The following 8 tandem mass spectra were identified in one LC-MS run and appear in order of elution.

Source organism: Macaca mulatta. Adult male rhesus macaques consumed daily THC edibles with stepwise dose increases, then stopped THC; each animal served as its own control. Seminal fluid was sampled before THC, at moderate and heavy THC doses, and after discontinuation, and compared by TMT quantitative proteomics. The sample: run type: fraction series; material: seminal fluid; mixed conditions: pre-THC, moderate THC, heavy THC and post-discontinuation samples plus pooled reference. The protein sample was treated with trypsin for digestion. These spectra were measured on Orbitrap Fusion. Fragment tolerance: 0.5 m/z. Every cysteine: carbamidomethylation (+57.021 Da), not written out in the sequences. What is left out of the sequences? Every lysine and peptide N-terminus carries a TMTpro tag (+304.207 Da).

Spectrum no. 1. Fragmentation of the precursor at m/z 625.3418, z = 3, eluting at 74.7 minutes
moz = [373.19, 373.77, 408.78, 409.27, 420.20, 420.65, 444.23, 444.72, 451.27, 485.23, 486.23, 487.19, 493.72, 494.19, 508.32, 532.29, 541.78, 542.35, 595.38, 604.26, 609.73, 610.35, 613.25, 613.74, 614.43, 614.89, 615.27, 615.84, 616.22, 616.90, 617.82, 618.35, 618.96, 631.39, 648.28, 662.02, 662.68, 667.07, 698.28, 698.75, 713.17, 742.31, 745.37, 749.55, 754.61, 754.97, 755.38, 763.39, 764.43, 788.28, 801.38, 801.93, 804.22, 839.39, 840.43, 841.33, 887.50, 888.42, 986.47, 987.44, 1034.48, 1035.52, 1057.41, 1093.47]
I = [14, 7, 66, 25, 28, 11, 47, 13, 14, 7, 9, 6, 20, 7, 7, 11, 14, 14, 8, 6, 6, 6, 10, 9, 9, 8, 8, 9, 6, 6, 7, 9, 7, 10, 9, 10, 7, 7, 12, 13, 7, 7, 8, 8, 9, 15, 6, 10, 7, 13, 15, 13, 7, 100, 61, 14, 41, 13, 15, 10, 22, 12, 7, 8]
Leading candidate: GLGVNAAFPEGFHPR with an M+1 precursor
Reliability: near certain
Formula: C80[13C]7H130N22[15N]2O22
Matched peaks: 409.27 y3+, 613.25 y5+, 742.31 y6+, 839.39 y7+, 420.20 y7++, 986.47 y8+, 493.72 y8++, 1057.41 y9+, 532.29 b3+, 631.39 b4+, 745.37 b5+, 408.78 b6++, 887.50 b7+, 444.23 b7++, 1034.48 b8+, 801.38 b13++, 595.38 y5-H2O+, 840.43 y7+ iso1, 888.42 b7+ iso1, 987.44 y8+ iso1, 1035.52 b8+ iso1

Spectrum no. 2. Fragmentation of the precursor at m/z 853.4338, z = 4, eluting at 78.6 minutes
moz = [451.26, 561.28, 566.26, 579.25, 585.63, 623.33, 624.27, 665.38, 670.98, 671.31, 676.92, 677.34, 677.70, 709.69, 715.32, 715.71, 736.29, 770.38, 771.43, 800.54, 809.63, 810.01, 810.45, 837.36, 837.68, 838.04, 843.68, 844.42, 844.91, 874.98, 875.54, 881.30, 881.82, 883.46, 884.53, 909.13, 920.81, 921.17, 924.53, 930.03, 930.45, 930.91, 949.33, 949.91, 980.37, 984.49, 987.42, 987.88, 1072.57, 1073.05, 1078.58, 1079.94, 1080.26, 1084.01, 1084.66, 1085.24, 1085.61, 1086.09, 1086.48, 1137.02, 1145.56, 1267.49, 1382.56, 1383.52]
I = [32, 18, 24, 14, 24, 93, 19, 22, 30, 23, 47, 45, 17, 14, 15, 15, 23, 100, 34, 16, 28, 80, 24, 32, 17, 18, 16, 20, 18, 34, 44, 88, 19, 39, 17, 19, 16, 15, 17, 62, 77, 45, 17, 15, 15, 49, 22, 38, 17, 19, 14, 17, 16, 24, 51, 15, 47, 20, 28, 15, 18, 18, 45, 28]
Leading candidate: TCVADESAEN(deam)CDKSLHTLFGDK
Reliability: very likely
Formula: C126[13C]21H235N31[15N]6O50S2
Matched peaks: 451.26 y1+, 623.33 y3+, 770.38 y4+, 883.46 y5+, 984.49 y6+, 561.28 y7++, 677.34 y12+++, 1073.05 y13++, 665.38 b3+, 736.29 b4+, 980.37 b6+, 1267.49 b9+, 1382.56 b10+, 1145.56 b15++, 810.01 b16+++, 843.68 b17+++, 881.30 b18+++, 930.45 b19+++, 1079.94 b14-H2O++, 566.26 y2+ or b2+, 949.33 y20+++ or b20+++, 624.27 y3+ iso1, 771.43 y4+ iso1, 884.53 y5+ iso1, 1383.52 b10+ iso1

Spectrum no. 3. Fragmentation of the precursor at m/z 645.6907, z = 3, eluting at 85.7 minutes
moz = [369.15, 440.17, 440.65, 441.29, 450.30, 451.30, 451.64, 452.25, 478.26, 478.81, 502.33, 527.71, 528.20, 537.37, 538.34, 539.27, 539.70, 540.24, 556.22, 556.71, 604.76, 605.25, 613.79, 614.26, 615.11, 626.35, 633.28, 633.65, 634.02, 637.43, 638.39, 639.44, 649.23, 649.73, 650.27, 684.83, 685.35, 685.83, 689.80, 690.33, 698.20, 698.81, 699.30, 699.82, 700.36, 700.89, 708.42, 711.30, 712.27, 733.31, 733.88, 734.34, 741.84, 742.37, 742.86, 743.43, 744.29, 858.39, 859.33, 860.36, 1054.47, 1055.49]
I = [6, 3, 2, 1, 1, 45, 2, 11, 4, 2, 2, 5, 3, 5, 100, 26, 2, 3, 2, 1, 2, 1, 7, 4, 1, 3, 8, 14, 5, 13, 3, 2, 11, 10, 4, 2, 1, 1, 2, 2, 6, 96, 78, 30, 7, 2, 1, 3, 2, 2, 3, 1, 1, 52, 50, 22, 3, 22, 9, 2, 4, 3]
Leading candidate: GSFDFPVGDAVSK with an M+1 precursor
Reliability: near certain
Formula: C76[13C]14H138N16[15N]4O26
Matched peaks: 451.30 y1+, 538.34 y2+, 637.43 y3+, 440.65 y6++, 711.30 b4+, 858.39 b5+, 478.26 b6++, 1054.47 b7+, 613.79 b9++, 649.23 b10++, 698.81 b11++, 742.37 b12++, 539.27 y2+ iso1, 638.39 y3+ iso1, 712.27 b4+ iso1, 859.33 b5+ iso1, 1055.49 b7+ iso1

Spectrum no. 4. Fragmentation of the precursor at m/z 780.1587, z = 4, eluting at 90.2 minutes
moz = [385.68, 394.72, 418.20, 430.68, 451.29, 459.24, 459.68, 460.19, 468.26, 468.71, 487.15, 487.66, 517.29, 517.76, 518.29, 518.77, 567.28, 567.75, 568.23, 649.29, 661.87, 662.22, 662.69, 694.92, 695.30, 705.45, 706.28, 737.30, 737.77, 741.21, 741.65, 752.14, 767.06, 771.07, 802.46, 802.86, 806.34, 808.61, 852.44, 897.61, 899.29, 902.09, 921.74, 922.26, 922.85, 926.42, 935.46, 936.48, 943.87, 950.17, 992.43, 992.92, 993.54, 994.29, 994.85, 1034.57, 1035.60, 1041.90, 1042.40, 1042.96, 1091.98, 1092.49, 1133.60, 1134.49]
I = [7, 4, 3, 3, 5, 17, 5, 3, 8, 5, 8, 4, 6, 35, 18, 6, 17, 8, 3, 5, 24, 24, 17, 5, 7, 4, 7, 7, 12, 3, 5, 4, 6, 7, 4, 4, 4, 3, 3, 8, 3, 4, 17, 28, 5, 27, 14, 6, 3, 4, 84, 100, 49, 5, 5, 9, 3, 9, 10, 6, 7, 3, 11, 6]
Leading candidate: IVSTTEVVPALDDLNSHVTCSVYHR with an M+1 precursor
Reliability: very likely
Formula: C129[13C]7H219N35[15N]2O44S
Protein's organism: Macaca mulatta
Matched peaks: 922.26 y7+, 943.87 y16++, 992.92 y17++, 661.87 y17+++, 1042.40 y18++, 418.20 b1+, 517.29 b2+, 705.45 b4+, 806.34 b5+, 935.46 b6+, 468.26 b6++, 1034.57 b7+, 517.76 b7++, 1133.60 b8+, 567.28 b8++, 1035.60 b7+ iso1, 1134.49 b8+ iso1

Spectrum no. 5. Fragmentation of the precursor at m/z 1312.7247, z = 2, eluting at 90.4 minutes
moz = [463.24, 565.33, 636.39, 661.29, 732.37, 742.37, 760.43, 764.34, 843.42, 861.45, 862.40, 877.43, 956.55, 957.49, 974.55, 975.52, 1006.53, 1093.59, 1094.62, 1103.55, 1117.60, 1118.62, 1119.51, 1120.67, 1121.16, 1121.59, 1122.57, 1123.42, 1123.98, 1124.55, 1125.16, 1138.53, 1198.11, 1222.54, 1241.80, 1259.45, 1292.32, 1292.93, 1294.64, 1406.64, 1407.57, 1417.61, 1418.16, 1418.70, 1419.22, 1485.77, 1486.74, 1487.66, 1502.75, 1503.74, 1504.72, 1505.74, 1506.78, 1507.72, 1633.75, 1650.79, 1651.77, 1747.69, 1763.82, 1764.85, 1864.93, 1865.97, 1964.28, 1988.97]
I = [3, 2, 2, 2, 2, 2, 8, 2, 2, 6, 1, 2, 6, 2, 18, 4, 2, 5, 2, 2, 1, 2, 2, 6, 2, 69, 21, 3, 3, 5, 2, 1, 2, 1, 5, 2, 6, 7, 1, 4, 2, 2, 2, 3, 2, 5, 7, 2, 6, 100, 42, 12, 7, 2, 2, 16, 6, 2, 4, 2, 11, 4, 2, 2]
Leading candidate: ASPTVTLFPPSSEELQANK
Reliability: very likely
Other candidates: ATPSVTLFPPSSEELQANK (long shot)
Another sequence also explains some of the peaks.
Formula: C105[13C]14H192N24[15N]4O37
Matched peaks for the first candidate: 565.33 y2+, 636.39 y3+, 877.43 y5+, 1006.53 y6+, 1406.64 y10+, 1503.74 y11+, 1650.79 y12+, 1763.82 y13+, 1864.93 y14+, 463.24 b2+, 661.29 b4+, 760.43 b5+, 861.45 b6+, 974.55 b7+, 1121.59 b8+, 1988.97 b16+, 1118.62 y7-NH3+, 1485.77 y11-H2O+, 1486.74 y11-NH3+, 742.37 b5-H2O+, 843.42 b6-H2O+, 956.55 b7-H2O+, 1103.55 b8-H2O+, 1093.59 a8+, 862.40 b6+ iso1, 957.49 b7-H2O+ iso1, 975.52 b7+ iso1, 1122.57 b8+ iso1, 1407.57 y10+ iso1, 1487.66 y11-NH3+ iso1, 1504.72 y11+ iso1, 1651.77 y12+ iso1, 1764.85 y13+ iso1, 1865.97 y14+ iso1

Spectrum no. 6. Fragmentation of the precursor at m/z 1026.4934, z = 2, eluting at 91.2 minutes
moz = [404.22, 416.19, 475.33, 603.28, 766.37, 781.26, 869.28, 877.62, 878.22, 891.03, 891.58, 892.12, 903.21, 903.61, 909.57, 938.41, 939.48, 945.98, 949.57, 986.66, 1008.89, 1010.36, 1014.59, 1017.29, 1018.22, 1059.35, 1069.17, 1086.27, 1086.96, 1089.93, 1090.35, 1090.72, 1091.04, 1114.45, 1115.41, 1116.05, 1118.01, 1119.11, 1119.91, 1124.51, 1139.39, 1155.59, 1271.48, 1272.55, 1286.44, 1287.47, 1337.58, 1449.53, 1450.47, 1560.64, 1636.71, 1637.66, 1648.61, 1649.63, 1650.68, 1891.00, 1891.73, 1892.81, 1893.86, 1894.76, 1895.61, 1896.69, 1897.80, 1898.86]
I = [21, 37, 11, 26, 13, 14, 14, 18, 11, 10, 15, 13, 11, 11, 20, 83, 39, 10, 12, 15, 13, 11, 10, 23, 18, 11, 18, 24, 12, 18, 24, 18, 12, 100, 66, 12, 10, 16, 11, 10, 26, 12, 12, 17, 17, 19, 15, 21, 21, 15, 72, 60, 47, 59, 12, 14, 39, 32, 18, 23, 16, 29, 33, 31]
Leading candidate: VAQYGDWFSYDGSPR
Reliability: near certain
Formula: C88[13C]7H131N21[15N]2O28
Matched peaks: 416.19 y4+, 781.26 y7+, 1114.45 y9+, 1286.44 y11+, 1449.53 y12+, 1648.61 y14+, 404.22 b1+, 475.33 b2+, 603.28 b3+, 766.37 b4+, 938.41 b6+, 1124.51 b7+, 1271.48 b8+, 1636.71 b11+, 1560.64 y13-NH3+, 1017.29 p-H2O++, 939.48 b6+ iso1, 1115.41 y9+ iso1, 1450.47 y12+ iso1, 1637.66 b11+ iso1, 1649.63 y14+ iso1

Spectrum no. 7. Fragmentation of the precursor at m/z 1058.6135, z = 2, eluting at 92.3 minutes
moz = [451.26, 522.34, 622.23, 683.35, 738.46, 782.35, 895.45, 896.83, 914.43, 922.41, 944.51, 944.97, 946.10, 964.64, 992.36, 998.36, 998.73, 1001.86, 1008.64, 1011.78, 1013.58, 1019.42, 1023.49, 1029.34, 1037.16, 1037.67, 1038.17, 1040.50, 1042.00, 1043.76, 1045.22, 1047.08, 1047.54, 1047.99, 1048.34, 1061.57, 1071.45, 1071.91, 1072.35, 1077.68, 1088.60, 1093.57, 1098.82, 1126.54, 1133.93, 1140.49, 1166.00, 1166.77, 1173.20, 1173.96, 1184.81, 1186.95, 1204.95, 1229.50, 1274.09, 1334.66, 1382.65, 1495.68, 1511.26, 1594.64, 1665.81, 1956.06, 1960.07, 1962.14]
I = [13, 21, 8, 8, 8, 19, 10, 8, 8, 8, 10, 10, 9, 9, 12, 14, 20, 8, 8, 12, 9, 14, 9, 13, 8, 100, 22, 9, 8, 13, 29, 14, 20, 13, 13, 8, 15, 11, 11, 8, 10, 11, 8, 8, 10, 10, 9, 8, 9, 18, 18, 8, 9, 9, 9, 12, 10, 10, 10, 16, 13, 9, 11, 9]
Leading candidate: TNYVLQTEELVAK
Reliability: near certain
Formula: C83[13C]14H160N18[15N]4O29
Matched peaks: 451.26 y1+, 522.34 y2+, 992.36 y6+, 1093.57 y7+, 1334.66 y9+, 683.35 b3+, 782.35 b4+, 895.45 b5+, 1023.49 b6+, 1382.65 b9+, 1495.68 b10+, 1594.64 b11+, 1665.81 b12+

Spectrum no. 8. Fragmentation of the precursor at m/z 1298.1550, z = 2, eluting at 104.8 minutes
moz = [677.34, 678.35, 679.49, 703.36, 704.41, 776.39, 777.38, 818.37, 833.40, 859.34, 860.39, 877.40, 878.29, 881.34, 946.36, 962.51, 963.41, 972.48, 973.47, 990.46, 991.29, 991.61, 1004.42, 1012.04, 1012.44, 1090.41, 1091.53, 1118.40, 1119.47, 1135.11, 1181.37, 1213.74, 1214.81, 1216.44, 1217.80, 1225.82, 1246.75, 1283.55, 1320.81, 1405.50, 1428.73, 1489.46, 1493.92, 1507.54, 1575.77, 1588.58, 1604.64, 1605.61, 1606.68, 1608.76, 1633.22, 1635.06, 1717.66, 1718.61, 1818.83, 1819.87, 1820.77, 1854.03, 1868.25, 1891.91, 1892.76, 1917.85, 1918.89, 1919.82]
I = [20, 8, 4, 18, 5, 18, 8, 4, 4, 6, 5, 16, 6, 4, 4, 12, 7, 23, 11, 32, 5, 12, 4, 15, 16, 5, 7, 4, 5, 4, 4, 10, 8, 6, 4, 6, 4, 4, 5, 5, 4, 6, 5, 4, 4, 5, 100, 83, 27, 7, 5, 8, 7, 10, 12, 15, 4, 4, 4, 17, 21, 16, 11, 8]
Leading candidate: LGSDVTLPCGTANWDAAVTWR with an M+1 precursor
Reliability: near certain
Formula: C108[13C]7H177N29[15N]2O35S
Matched peaks: 703.36 y6+, 818.37 y7+, 1004.42 y8+, 1118.40 y9+, 1507.54 y13+, 1604.64 y14+, 1717.66 y15+, 1818.83 y16+, 1917.85 y17+, 677.34 b4+, 776.39 b5+, 877.40 b6+, 990.46 b7+, 1891.91 b15+, 972.48 b7-H2O+, 962.51 a7+, 678.35 b4+ iso1, 704.41 y6+ iso1, 777.38 b5+ iso1, 878.29 b6+ iso1, 973.47 b7-H2O+ iso1, 991.29 b7+ iso1, 1605.61 y14+ iso1, 1819.87 y16+ iso1, 1892.76 b15+ iso1, 1918.89 y17+ iso1